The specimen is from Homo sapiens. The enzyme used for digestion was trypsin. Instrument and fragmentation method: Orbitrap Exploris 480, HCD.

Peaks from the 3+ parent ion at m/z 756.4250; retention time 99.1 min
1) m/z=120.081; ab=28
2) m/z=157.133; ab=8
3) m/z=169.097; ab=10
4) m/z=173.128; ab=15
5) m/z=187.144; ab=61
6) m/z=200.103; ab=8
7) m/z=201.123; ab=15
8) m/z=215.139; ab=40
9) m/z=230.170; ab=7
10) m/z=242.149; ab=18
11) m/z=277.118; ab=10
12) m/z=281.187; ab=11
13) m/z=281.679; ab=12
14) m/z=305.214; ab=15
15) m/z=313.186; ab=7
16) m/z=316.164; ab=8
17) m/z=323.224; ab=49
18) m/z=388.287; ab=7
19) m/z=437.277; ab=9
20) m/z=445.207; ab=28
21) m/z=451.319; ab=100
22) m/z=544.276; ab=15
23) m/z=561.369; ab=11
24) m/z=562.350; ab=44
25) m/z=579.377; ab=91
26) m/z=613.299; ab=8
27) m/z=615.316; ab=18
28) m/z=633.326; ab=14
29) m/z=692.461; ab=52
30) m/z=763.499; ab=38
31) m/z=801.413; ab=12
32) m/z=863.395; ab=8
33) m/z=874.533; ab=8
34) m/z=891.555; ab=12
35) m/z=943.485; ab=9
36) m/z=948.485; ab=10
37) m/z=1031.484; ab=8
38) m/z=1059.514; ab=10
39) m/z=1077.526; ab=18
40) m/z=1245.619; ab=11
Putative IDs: {"TILGTM[+15.9949]PAFEVSLQALQK[+304.2071]": "high, 99%"}
Molecular formula: C96[13C]7H172N22[15N]2O30S; Calculated monoisotopic mass: 2266.2567 Da; Mass error: -1.6 ppm; Cleavages seen: 10 of 17; Protein: Apolipoprotein B-100 (APOB, P04114); Taxon: Homo sapiens; Precursor neutral mass: 2266.253 Da; Order taken from the database: T1-I2, L3-M6, P7-A8, V11-L13
Fragment assignments:
1) m/z=120.081; ab=28; annotation=immonium F
2) m/z=157.133; ab=8; annotation=unassigned
3) m/z=169.097; ab=10; annotation=PA internal
4) m/z=173.128; ab=15; annotation=SL-CO internal
5) m/z=187.144; ab=61; annotation=a2
6) m/z=200.103; ab=8; annotation=QA internal
7) m/z=201.123; ab=15; annotation=SL internal
8) m/z=215.139; ab=40; annotation=b2
9) m/z=230.170; ab=7; annotation=unassigned
10) m/z=242.149; ab=18; annotation=LQ internal
11) m/z=277.118; ab=10; annotation=FE internal
12) m/z=281.187; ab=11; annotation=unassigned
13) m/z=281.679; ab=12; annotation=y2-NH3++
14) m/z=305.214; ab=15; annotation=tag ion
15) m/z=313.186; ab=7; annotation=LQA internal
16) m/z=316.164; ab=8; annotation=PAF internal
17) m/z=323.224; ab=49; annotation=unassigned
18) m/z=388.287; ab=7; annotation=unassigned
19) m/z=437.277; ab=9; annotation=unassigned
20) m/z=445.207; ab=28; annotation=PAFE internal
21) m/z=451.319; ab=100; annotation=y1
22) m/z=544.276; ab=15; annotation=PAFEV internal
23) m/z=561.369; ab=11; annotation=y2-H2O
24) m/z=562.350; ab=44; annotation=y2-NH3
25) m/z=579.377; ab=91; annotation=y2
26) m/z=613.299; ab=8; annotation=unassigned
27) m/z=615.316; ab=18; annotation=b6-H2O
28) m/z=633.326; ab=14; annotation=b6
29) m/z=692.461; ab=52; annotation=y3
30) m/z=763.499; ab=38; annotation=y4
31) m/z=801.413; ab=12; annotation=b8
32) m/z=863.395; ab=8; annotation=unassigned
33) m/z=874.533; ab=8; annotation=y5-NH3
34) m/z=891.555; ab=12; annotation=y5
35) m/z=943.485; ab=9; annotation=unassigned
36) m/z=948.485; ab=10; annotation=b9
37) m/z=1031.484; ab=8; annotation=unassigned
38) m/z=1059.514; ab=10; annotation=b10-H2O
39) m/z=1077.526; ab=18; annotation=b10
40) m/z=1245.619; ab=11; annotation=b12-H2O